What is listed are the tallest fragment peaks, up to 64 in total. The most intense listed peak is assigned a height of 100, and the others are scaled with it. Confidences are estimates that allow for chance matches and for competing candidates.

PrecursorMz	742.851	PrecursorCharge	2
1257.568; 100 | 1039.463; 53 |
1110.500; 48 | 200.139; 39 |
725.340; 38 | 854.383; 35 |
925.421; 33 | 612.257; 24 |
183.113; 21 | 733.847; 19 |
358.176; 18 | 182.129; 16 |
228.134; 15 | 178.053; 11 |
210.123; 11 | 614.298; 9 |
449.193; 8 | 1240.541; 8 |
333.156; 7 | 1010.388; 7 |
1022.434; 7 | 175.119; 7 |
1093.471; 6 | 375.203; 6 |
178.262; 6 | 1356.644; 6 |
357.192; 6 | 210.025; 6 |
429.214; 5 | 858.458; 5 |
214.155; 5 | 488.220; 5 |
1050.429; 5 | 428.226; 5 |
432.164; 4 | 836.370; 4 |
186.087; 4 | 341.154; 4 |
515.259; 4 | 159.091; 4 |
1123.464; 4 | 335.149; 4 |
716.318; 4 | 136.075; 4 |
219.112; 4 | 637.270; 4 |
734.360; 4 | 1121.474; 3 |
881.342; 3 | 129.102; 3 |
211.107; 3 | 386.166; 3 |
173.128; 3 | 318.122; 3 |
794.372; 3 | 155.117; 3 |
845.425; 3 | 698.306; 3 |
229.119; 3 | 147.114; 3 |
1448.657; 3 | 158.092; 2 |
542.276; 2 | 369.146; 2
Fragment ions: y1 +R 175.119 | y2 +C(cam) 335.149 | y3 +N 449.193 | y4 +Y 612.257 | y5 +L 725.340 | y6 +E 854.383 | y7 +A 925.421 | y8 +N 1039.463 | y9 +A 1110.500 | y10 +F 1257.568 | y11 +V 1356.644 | b2 +QV 228.134 | b3 +F 375.203 | y1-17 158.092 | y2-17 318.122 | y3-17 432.164 | y6-18 836.370 | y8-17 1022.434 | y9-17 1093.471 | y10-17 1240.541 | b2-18 210.123 | b2-17 211.107 | b3-18 357.192 | b3-17 358.176 | b4-18 428.226 | b4-17 429.214 | b5-18 542.276 | b6-17 614.298 | a2 200.139 | p-18^2 733.847 | internal-AN 186.087 | internal-FA 219.112 | internal-FAN 333.156 | internal-ANAE 386.166 | immonium Y 136.075
Call: QVFANAELYNC(cam)R [99%]
Modified residues: carbamidomethylation on C11
Formula: C64H97N19O20S
Theoretical neutral mass: 1483.6878 Da
Bonds covered: 11 of 11
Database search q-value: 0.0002
Source protein: Tyrosine-protein kinase BAZ1B (Baz1b, Q9Z277)
Protein positions: 1406-1417
Species: Mus musculus

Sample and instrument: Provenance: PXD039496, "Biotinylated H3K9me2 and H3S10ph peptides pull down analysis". The specimen is from Mus musculus. Digestion: trypsin. Note that the instrument was Orbitrap Fusion Lumos. Where isotope peaks gave a fragment's charge, it was converted to its singly charged m/z.